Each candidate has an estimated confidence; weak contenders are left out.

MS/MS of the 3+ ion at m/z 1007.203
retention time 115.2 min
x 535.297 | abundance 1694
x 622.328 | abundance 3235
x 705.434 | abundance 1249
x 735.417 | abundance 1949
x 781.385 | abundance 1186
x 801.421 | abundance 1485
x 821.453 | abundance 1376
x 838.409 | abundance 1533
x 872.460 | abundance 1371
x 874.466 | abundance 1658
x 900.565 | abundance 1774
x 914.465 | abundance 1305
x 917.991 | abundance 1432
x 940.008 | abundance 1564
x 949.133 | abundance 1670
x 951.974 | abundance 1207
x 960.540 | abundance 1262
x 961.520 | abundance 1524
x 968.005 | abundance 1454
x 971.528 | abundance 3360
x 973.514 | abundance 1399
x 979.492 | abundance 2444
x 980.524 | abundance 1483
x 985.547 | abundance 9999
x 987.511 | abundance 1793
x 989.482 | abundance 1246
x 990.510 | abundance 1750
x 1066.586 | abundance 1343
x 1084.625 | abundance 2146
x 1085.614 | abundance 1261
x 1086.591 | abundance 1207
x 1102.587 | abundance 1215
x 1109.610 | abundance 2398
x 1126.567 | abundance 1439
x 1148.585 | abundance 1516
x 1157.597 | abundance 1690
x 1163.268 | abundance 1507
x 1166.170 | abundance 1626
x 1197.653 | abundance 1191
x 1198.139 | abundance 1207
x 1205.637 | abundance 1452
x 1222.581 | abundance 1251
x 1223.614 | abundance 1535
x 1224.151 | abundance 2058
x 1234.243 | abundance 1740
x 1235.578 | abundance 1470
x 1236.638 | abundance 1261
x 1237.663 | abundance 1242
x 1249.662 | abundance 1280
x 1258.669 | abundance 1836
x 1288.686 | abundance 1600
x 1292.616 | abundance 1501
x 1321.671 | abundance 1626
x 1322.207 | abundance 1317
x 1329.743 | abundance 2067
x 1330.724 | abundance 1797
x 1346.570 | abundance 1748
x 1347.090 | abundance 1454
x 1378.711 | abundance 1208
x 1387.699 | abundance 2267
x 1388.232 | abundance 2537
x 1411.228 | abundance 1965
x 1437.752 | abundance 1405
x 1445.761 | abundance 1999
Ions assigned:
mz,ion
1258.669,y11
1329.743,y12 +A
874.466,y16^2+
917.991,y17^2+ +S
1224.151,y23^2+
1288.686,y24^2+ +E
801.421,b7
872.460,b8 +A
971.528,b9 +V
1084.625,b10 +L
1387.699,b26^2+
1437.752,y27-NH3^2+
1066.586,b10-H2O
1321.671,b25-NH3^2+
1378.711,b26-H2O^2+
Suggested sequence: KAMLEDIAVLTSGTM(+15.99)IAEDLGLKLEN(+0.98)VK
Confidence: 0.35
Also possible: KAMLEDIAVLTSGTM(+15.99)IAEDLGLKLENVK as its M+1 isotope 0.05; another sequence or form 0.60

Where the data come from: Sample details: organism: acid mine drainage microbial community; material: biofilm; time: time point 0; setting: laboratory bioreactor, 40 °C, aerobic. The enzyme used for digestion was trypsin. Measured on LTQ Orbitrap Velos (CID).